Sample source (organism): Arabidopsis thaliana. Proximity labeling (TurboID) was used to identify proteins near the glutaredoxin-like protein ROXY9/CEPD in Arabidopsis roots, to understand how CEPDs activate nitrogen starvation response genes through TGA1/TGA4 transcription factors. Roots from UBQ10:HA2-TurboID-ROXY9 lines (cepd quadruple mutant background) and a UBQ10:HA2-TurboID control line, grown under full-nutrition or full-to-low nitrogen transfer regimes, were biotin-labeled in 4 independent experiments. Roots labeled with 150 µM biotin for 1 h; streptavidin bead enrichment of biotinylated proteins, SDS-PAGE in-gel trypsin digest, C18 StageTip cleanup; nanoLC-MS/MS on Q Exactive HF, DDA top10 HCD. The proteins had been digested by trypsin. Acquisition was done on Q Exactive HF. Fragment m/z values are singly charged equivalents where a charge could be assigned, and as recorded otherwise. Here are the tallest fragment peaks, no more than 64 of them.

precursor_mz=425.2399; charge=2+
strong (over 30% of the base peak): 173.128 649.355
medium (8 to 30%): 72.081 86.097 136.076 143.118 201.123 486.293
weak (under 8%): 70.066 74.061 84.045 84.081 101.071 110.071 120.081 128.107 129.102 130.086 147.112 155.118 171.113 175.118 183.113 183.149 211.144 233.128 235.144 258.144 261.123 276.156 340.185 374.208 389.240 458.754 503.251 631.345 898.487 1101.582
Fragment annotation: 147.112 y1, 276.156 y2, 389.240 y3, 486.293 y4, 649.355 y5, 201.123 b2, 129.102 y1-18, 130.086 y1-17, 258.144 y2-18, 631.345 y5-18, 183.113 b2-18, 74.061 a1, 173.128 a2, 183.149 internal PI-28, 211.144 internal PI, 233.128 internal YP-28, 261.123 internal YP, 340.185 internal PIE, 374.208 internal YPI, 503.251 internal YPIE, 70.066 imm. P, 72.081 imm. V, 84.045 imm. E-18, 84.081 imm. K-17, 86.097 imm. L/I, 136.076 imm. Y
ID: TVYPIEK 70%; alternatively TVYPLEK 30%
Neutral mass: 848.465 Da